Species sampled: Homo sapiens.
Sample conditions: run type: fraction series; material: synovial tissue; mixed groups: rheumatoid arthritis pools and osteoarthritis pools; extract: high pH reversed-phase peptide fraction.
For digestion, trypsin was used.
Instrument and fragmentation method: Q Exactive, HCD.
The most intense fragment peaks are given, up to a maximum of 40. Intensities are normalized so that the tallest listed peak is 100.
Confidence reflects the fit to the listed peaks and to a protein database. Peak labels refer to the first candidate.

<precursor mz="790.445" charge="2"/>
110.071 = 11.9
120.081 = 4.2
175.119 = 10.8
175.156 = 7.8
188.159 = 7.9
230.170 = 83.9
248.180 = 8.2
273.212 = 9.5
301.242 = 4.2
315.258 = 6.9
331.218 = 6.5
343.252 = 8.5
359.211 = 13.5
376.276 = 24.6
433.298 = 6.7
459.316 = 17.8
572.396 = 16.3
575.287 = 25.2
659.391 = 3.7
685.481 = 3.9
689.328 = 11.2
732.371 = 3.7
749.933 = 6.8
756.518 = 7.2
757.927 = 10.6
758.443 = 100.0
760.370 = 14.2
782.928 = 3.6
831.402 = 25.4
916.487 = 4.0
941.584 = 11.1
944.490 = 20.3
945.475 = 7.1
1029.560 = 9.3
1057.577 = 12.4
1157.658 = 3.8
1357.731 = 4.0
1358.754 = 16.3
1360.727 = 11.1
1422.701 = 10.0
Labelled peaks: 230.170 = whole tag; 331.218 = a1+; 359.211 = b1+; 376.276 = y1+; 459.316 = y2-CH4SO+; 572.396 = y3-CH4SO+; 575.287 = b3+; 685.481 = y4-CH4SO+; 689.328 = b4+; 732.371 = a5+; 756.518 = y5-CH4SO+; 758.443 = precursor-CH4SO++; 760.370 = b5+; 831.402 = b6+; 916.487 = a7+; 944.490 = b7+; 1057.577 = b8+
Call: [TMT6plex]-ETDNAAIIM[Oxidation]K[TMT6plex]
Posterior probability: 99%
Mods: a TMT 6/10/11-plex tag on the N-terminus, oxidation on M9 and a TMT 6/10/11-plex tag on K10
Chemical formula: C62[13C]8H120N14[15N]2O22S
Intensity explained: 68%
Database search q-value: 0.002